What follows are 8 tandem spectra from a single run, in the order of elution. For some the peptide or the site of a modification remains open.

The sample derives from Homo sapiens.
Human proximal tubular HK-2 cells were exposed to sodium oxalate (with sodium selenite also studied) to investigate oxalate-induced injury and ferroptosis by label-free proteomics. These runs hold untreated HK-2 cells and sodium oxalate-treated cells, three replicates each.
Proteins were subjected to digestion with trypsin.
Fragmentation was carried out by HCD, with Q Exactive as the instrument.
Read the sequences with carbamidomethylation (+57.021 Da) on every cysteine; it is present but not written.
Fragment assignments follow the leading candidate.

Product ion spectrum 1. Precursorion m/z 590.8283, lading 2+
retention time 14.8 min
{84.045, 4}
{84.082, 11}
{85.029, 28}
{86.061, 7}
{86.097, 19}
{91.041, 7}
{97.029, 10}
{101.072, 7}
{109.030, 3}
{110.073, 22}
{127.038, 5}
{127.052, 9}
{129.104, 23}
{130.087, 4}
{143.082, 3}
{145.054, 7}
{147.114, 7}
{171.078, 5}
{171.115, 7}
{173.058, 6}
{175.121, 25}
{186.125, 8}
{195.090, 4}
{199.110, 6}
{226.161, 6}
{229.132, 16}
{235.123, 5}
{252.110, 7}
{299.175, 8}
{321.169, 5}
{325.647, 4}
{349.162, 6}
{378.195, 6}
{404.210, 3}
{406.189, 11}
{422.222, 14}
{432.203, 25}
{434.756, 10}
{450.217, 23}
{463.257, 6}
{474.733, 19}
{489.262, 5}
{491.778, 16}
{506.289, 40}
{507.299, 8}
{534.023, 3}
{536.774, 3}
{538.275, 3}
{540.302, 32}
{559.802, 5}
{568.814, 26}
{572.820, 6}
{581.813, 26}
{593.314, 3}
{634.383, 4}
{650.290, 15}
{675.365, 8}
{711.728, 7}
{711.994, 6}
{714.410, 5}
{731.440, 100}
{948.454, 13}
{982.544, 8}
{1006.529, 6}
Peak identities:
imm(K-NH3)	84.082
imm(H)	110.073
a2	171.115
y1	175.121
internal GH	195.090
b2	199.110
internal HP	235.123
internal GGH	252.110
b8-NH3++	378.195
a5	422.222
b5-H2O	432.203
y7++	434.756
b5	450.217
y4-NH3	489.262
y9++	491.778
y4	506.289
y10++	540.302
y5	634.383
b7	675.365
y6-NH3	714.410
y6	731.440
y9	982.544
b10	1006.529
Possible peptides:
1. TPGGHPKPPHR (99%)
Modified residues: none | Calculated mass: 1179.6261 Da | Intensity explained: 51% | Bonds covered: 7 of 10 | From protein: Splicing factor, proline- and glutamine-rich (SFPQ, P23246) | Protein positions: 226-236 | Order taken from the database: P8-H10

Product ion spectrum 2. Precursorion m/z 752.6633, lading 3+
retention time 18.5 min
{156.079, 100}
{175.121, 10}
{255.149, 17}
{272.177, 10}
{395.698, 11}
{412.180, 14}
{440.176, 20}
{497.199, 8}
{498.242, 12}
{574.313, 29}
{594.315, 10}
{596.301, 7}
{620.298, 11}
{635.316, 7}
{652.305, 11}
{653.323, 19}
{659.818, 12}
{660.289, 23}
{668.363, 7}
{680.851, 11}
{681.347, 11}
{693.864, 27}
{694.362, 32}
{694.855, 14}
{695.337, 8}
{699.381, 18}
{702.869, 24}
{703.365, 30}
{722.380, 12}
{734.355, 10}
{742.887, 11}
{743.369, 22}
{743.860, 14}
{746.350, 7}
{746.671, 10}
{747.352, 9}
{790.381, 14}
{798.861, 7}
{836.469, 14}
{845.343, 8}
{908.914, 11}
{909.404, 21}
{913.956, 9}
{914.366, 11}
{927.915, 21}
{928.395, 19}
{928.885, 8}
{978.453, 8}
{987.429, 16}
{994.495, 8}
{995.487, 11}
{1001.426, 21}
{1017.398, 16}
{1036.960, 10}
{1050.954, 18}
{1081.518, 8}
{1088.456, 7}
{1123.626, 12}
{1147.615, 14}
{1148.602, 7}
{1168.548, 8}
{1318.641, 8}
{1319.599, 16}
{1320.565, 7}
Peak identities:
y1	156.079
y2	255.149
y7++	395.698
a5	412.180
b5	440.176
b6	497.199
y5	596.301
y12++	620.298
y6	653.323
y7	790.381
y17++	798.861
b10	845.343
y19++	908.914
b22++	1001.426
b12	1017.398
b23++	1050.954
y10	1081.518
y11	1168.548
Possible peptides:
1. GMGGHGYGGAGDASSGFHGGHFVH (90%)
Modified residues: none | Calculated mass: 2254.9351 Da | Intensity explained: 34% | Bonds covered: 12 of 23 | From protein: Heterogeneous nuclear ribonucleoprotein H3 (HNRNPH3, P31942) | Protein positions: 175-198 | Order taken from the database: G1-H5, G8-A10, G11-D12, S15-F17, G20-F22

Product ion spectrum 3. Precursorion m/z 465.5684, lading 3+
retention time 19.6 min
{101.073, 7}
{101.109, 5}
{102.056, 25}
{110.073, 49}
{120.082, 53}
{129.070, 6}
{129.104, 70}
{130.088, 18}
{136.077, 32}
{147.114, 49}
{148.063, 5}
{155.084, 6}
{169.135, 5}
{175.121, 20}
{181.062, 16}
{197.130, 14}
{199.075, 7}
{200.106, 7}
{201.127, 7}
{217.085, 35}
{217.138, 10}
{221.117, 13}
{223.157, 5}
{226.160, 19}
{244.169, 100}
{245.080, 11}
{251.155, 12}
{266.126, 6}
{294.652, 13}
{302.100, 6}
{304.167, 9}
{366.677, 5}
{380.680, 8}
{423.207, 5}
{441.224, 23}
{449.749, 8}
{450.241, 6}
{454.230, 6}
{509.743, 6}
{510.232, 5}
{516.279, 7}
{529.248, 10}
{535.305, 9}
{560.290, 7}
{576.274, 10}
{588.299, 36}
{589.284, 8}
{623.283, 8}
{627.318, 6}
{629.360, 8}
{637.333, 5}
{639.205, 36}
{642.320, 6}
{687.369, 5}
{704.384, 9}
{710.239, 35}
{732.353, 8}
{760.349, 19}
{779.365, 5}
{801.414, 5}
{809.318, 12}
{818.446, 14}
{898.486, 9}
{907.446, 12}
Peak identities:
imm(K)	101.109
imm(E)	102.056
imm(H)	110.073
y1-H2O	129.104
y1-NH3	130.088
imm(Y)	136.077
y1	147.114
a2	217.085
y2	244.169
b2	245.080
internal GAH	266.126
b3	302.100
b7++	380.680
b9-H2O++	509.743
internal HIYD	529.248
b10++	576.274
b6	623.283
a7	732.353
b7	760.349
Possible peptides:
1. DEGAHLHIYDPK (99%)
Modified residues: none | Calculated mass: 1393.6626 Da | Intensity explained: 47% | Bonds covered: 6 of 11 | From protein: UDP-glucose 6-dehydrogenase (UGDH, O60701) | Protein positions: 359-370 | Order taken from the database: D1-E2, A4-L6, I8-D10

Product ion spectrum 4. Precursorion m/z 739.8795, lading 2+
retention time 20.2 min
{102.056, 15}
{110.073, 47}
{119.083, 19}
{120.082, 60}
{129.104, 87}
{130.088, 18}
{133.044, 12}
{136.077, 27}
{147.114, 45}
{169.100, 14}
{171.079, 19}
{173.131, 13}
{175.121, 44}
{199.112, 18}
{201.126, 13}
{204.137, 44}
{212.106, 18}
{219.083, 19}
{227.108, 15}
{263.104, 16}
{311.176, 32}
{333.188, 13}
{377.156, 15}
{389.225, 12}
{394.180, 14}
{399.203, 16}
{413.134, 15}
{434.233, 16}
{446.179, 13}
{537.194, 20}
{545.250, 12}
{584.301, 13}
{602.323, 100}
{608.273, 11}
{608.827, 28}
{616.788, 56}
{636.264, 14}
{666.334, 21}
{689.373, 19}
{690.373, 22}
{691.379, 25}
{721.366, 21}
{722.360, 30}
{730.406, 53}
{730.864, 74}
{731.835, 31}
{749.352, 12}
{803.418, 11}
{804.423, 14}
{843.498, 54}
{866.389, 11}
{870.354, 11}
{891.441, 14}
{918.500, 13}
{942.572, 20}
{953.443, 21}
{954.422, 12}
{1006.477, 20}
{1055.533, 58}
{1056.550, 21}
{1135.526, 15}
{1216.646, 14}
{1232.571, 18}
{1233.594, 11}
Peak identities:
imm(E)	102.056
imm(F)	120.082
y1-H2O	129.104
y1-NH3	130.088
imm(C(cam))	133.044
y1	147.114
y2	204.137
b2	263.104
b3	377.156
y4	434.233
y6-H2O	584.301
y6	602.323
y11++	608.827
y12++	666.334
y7	730.406
prec-H2O++	730.864
y8	843.498
y9	942.572
y11	1216.646
Possible peptides:
1. FDNCVLKPATEGK (99%)
Modified residues: only the fixed ones | Calculated mass: 1477.7235 Da | Intensity explained: 44% | Bonds covered: 10 of 12 | From protein: ATPase family AAA domain-containing protein 3B (ATAD3B, Q5T9A4) | Protein positions: 489-501 | Order taken from the database: P8-A9, T10-E11

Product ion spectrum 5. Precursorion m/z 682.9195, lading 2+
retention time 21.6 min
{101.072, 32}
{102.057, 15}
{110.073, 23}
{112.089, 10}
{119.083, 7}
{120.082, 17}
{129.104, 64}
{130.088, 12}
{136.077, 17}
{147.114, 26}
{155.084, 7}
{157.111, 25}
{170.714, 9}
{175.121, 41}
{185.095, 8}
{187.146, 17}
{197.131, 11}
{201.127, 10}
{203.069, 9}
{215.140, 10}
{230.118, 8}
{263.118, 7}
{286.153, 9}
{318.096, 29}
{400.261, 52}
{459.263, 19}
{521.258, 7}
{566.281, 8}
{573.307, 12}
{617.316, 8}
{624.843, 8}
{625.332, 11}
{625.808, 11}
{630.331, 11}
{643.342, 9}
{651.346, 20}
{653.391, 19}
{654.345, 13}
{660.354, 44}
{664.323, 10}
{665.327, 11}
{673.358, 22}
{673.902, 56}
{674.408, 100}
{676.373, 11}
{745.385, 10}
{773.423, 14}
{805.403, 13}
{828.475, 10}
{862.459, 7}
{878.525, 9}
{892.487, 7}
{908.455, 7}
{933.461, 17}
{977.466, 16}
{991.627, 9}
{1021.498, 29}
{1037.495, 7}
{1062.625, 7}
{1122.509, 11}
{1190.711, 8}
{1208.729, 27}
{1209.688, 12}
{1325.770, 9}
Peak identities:
imm(Q)	101.072
imm(R-NH3)	112.089
y1-H2O	157.111
y1	175.121
y2-NH3	286.153
prec-H2O++	673.902
prec-NH3++	674.408
b10	878.525
b11	991.627
b12	1062.625
b13	1190.711
y13	1208.729
Possible peptides:
1. RPVVAAGAVGLAQR (65%)

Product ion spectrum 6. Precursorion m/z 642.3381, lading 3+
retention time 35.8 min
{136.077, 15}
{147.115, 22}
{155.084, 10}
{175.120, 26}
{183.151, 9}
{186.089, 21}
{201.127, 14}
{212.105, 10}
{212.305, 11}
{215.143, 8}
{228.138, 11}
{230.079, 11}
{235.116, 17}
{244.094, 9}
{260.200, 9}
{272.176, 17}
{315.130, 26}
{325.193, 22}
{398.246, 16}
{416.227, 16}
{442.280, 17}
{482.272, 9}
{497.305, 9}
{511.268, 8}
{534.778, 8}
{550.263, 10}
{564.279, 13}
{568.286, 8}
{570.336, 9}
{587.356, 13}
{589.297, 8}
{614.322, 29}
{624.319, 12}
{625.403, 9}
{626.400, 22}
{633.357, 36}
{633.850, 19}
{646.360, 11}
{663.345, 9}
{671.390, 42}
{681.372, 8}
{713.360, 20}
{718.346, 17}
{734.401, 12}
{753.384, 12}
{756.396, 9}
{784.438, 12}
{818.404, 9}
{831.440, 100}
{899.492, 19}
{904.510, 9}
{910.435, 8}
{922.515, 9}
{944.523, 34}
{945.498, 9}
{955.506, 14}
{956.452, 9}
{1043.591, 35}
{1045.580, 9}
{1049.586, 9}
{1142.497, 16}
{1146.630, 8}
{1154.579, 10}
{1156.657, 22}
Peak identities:
y1	175.120
b2	186.089
b3	315.130
y8++	416.227
b6-H2O	550.263
y5	564.279
b6	568.286
y15++	756.396
y8	831.440
y9	944.523
y10	1045.580
Possible peptides:
1. GQEVPGSPQTLPGISSSQR (90%)
Modified residues: none | Calculated mass: 1923.9650 Da | Intensity explained: 27% | Bonds covered: 9 of 18 | From protein: Collagen alpha-1(VII) chain (COL7A1, Q02388) | Protein positions: 996-1014 | Order taken from the database: G1-Q2, P5-G6, S7-Q9, P12-I14, S15-Q18

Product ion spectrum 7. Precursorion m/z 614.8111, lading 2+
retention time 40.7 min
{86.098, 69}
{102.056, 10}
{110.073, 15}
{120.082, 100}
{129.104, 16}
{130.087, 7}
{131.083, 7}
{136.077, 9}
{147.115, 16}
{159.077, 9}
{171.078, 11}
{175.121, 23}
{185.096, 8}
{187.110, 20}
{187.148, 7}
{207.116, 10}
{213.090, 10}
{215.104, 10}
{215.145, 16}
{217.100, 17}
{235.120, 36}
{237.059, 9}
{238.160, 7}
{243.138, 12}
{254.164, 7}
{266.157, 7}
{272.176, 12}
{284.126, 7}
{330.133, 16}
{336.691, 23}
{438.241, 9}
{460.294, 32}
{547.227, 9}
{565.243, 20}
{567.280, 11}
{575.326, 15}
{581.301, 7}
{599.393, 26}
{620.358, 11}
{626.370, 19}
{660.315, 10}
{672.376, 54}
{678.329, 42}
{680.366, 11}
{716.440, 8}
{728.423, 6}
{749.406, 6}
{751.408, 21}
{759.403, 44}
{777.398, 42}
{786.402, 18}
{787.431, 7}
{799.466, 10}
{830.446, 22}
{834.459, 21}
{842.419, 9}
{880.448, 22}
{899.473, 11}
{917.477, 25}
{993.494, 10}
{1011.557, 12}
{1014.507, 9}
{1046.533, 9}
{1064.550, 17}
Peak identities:
imm(L/I)	86.098
y1	175.121
a2	187.110
b2	215.104
y2-H2O	254.164
y2	272.176
b3	330.133
y6	626.370
y7	786.402
y8	899.473
y9	1014.507
Possible peptides:
1. DVDLCGPSIPR (85%)
Modified residues: only the fixed ones | Calculated mass: 1227.5918 Da | Intensity explained: 19% | Bonds covered: 6 of 10 | From protein: Cytosolic Fe-S cluster assembly factor NUBP2 (NUBP2, Q9Y5Y2) | Protein positions: 50-60 | Order taken from the database: D1-V2, G6-I9

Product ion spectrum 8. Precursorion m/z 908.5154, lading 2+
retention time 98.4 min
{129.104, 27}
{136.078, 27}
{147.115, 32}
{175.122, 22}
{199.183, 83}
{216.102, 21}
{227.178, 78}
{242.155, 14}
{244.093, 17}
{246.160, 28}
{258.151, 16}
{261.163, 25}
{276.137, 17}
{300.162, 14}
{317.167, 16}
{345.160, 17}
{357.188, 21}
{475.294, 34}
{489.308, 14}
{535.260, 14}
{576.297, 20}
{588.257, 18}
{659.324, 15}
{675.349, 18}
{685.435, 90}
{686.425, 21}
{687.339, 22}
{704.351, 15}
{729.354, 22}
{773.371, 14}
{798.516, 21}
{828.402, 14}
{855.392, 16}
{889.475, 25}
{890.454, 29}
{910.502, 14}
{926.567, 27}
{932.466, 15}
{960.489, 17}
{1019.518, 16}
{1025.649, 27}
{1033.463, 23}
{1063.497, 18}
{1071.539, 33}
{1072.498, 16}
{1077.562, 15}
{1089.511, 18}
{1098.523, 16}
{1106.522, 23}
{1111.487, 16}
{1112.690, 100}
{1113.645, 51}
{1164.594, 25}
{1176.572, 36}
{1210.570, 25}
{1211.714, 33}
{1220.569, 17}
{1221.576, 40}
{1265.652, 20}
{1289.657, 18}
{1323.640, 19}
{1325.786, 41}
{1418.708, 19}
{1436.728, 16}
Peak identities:
y1-H2O	129.104
y1	147.115
b3	216.102
y2	261.163
b4-H2O	345.160
y4	475.294
b6-NH3	588.257
y6	685.435
b7	704.351
b8-H2O	773.371
y7	798.516
b9	890.454
y8	926.567
y9	1025.649
y10	1112.690
y12	1325.786
Possible peptides:
1. GGTFQNVSVQLPITLNK (99%)
Modified residues: none | Calculated mass: 1814.9890 Da | Intensity explained: 33% | Bonds covered: 10 of 16 | From protein: AP-2 complex subunit alpha-2 (AP2A2, O94973) | Protein positions: 809-825 | Order taken from the database: G1-T3, F4-Q5, N6-V7, P12-I13, T14-L15